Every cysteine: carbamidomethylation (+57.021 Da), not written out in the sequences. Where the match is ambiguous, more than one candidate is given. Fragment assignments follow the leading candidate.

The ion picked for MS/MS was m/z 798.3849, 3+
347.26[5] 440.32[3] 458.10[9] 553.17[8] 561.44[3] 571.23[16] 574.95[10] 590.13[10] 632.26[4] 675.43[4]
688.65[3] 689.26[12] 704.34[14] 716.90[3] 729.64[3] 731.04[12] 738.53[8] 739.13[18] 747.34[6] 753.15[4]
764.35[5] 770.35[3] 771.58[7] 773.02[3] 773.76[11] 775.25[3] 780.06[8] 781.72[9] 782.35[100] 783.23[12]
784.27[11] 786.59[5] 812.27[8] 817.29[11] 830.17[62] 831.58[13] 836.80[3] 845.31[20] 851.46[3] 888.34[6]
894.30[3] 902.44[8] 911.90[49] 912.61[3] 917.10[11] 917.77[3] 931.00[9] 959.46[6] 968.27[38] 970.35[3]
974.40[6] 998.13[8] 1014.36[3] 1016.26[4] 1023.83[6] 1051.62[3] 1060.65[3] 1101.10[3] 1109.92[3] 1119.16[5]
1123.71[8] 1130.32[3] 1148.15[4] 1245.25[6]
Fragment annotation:
y14^2 782.35
b8 830.17
y16^2 911.90
y17^2 968.27
b16^2 845.31
y13^2 739.13
b6 571.23
y6 704.34
y15^2 831.58
b7 731.04
y12^2 689.26
y14-17^2 or y14-18^2 773.76
b9 917.10
y7 817.29
y5 590.13
y10^2 574.95
b18^2 931.00
b5 458.10
b15-18^2 780.06
b17^2 902.44
b6-18 553.17
b8-18 812.27
b19^2 1023.83
y8 888.34
y20^2 1119.16
y11^2 632.26
b10 1016.26
ID: GVDSVICVSVNDPYALNGWAEK [almost certain]
Elemental formula: C105H161N27O35S
Calculated mass: 2392.1369 Da
Matched intensity: 73%
Bond coverage: 15 of 21
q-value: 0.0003
Measured neutral mass: 2392.133 Da
Stretches of unproven order: G1-V2, D3-V5, P13-Y14, A20-K22

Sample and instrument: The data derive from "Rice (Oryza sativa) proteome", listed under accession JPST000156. Organism of origin: Oryza sativa. Conditions of this sample: material: undifferentiated cultured cells; extract: tryptic digest; fraction: IEF fraction 1. Proteins were proteolysed with trypsin. Spectra were acquired on LTQ Orbitrap. The fragment scans are low resolution (about ±0.5 m/z).